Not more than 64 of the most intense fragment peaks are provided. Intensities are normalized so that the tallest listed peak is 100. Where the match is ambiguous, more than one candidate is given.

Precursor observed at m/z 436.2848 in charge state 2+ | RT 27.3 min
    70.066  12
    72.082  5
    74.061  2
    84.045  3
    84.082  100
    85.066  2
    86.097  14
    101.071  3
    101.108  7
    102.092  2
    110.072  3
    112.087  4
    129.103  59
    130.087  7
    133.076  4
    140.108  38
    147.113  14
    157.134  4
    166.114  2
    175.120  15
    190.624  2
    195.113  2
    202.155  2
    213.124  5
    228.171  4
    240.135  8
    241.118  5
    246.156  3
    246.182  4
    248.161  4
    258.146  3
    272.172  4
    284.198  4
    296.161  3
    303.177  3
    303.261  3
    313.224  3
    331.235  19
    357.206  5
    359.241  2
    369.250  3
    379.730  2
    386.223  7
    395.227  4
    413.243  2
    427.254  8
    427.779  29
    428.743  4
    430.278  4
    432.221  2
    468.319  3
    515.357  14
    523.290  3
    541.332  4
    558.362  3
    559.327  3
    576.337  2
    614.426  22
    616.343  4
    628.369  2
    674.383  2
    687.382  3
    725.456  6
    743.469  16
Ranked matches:
1. KEAVLLAK (confidence 55%)
2. KEK(prop)VAIK (confidence 5%)
The fragments do not clearly separate these candidates.
Peak assignments for the first candidate:
    70.066  12 (unknown)
    72.082  5 (Imm-V)
    74.061  2 (unknown)
    84.045  3 (Imm-E-H2O)
    84.082  100 (Imm-K-NH3)
    85.066  2 (unknown)
    86.097  14 (Imm-L/I)
    101.071  3 (unknown)
    101.108  7 (a1)
    102.092  2 (unknown)
    110.072  3 (unknown)
    112.087  4 (unknown)
    129.103  59 (y1-H2O)
    130.087  7 (y1-NH3)
    133.076  4 (unknown)
    140.108  38 (unknown)
    147.113  14 (y1)
    157.134  4 (unknown)
    166.114  2 (unknown)
    175.120  15 (unknown)
    190.624  2 (unknown)
    195.113  2 (unknown)
    202.155  2 (unknown)
    213.124  5 (unknown)
    228.171  4 (unknown)
    240.135  8 (b2-H2O)
    241.118  5 (b2-NH3)
    246.156  3 (unknown)
    246.182  4 (unknown)
    248.161  4 (unknown)
    258.146  3 (b2)
    272.172  4 (unknown)
    284.198  4 (int. AVL)
    296.161  3 (unknown)
    303.177  3 (unknown)
    303.261  3 (unknown)
    313.224  3 (y3-H2O)
    331.235  19 (y3)
    357.206  5 (unknown)
    359.241  2 (unknown)
    369.250  3 (unknown)
    379.730  2 (unknown)
    386.223  7 (unknown)
    395.227  4 (unknown)
    413.243  2 (int. EAVL)
    427.254  8 (unknown)
    427.779  29 (unknown)
    428.743  4 (unknown)
    430.278  4 (unknown)
    432.221  2 (unknown)
    468.319  3 (unknown)
    515.357  14 (unknown)
    523.290  3 (unknown)
    541.332  4 (b5)
    558.362  3 (unknown)
    559.327  3 (unknown)
    576.337  2 (unknown)
    614.426  22 (y6)
    616.343  4 (unknown)
    628.369  2 (unknown)
    674.383  2 (unknown)
    687.382  3 (unknown)
    725.456  6 (b7)
    743.469  16 (y7)

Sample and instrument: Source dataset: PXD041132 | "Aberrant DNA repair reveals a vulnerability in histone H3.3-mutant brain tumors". The sample under study is from Homo sapiens. The sample: strain: U2OS; material: cells (histone gel bands from total extract). The sample was digested using trypsin. The spectra come from Q Exactive HF, and fragmentation was by HCD.